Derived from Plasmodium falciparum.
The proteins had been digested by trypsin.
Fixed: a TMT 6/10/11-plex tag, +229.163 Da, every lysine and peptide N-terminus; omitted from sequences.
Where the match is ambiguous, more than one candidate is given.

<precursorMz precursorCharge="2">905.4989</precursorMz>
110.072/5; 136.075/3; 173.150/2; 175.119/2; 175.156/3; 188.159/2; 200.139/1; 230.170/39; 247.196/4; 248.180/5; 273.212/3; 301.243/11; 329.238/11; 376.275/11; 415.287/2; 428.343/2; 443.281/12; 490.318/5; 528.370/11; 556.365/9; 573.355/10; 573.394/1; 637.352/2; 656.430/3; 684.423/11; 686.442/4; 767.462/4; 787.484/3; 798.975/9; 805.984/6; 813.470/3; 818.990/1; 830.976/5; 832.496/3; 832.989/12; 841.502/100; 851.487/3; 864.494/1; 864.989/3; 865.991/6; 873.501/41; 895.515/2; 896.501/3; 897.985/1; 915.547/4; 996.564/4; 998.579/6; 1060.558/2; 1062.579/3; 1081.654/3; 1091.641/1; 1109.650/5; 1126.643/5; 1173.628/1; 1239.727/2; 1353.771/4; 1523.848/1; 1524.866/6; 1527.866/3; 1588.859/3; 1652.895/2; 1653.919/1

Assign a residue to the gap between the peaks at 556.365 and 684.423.
It works out to 128.058, which fits glutamine (Q) (residue mass 128.059).

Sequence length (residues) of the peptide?
A total of 11 residues.

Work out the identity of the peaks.
230.170 (tag ion); 301.243 (a1); 329.238 (b1); 376.275 (y1); 415.287 (a2); 443.281 (b2); 490.318 (y2); 528.370 (a3); 556.365 (b3); 573.355 (y3-64); 637.352 (y3); 656.430 (a4); 684.423 (b4); 686.442 (y4-64); 767.462 (b5-64); 787.484 (y5-64); 851.487 (y5); 873.501 (p-64^2); 895.515 (b6-64); 896.501 (p-18^2); 915.547 (y6-64); 996.564 (b7-64); 1060.558 (b7); 1062.579 (y7-64); 1109.650 (b8-64)

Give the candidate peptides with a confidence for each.
VNIQM[Oxidation]QTIM[Oxidation]NK (prob. 99%)

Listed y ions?
y1, y2, y3 and y5.